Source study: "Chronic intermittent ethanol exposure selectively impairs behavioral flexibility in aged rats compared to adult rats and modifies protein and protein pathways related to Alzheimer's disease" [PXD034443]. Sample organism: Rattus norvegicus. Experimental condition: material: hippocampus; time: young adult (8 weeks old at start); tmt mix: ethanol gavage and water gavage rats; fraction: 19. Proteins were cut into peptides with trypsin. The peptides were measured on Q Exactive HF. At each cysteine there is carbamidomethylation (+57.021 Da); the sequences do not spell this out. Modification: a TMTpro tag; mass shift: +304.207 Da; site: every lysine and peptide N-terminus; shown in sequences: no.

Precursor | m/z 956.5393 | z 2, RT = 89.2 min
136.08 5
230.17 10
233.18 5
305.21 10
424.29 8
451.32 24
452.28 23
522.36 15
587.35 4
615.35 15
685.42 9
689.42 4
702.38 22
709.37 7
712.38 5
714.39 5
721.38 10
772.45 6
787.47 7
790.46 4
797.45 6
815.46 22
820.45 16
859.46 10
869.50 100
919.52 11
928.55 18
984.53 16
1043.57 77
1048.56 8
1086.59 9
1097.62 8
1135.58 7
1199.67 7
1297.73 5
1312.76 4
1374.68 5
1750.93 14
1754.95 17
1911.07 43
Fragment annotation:
451.32,y1
522.36,y2
685.42,y3
772.45,y4
869.50,y5
984.53,y6
1097.62,y7
1297.73,y9
452.28,b1
615.35,b2
702.38,b3
815.46,b4
928.55,b5
1043.57,b6
797.45,b4-H2O
424.29,a1
587.35,a2
787.47,a4
136.08,imm Y
305.21,intact tag
Putative peptide: FYSLLDPSYAK - very strong, 99%
Mods: only the fixed ones; Molecular formula: C79[13C]14H140N14[15N]4O24; Theoretical neutral mass: 1911.0639 Da; Precursor mass error: +0.1 ppm; Intensity explained: 67%; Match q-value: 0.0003; Observed mass: 1911.064 Da; Residues the ladder does not order: none
Probable co-eluting peptide: SNSQVVEEQSYLLNIAEVQAVSR (3+, m/z 956.51): b4 721.38, b5 820.45, y8 859.46, b6 919.52, b7 1048.56, y10 1086.59, y11 1199.67, y12 1312.76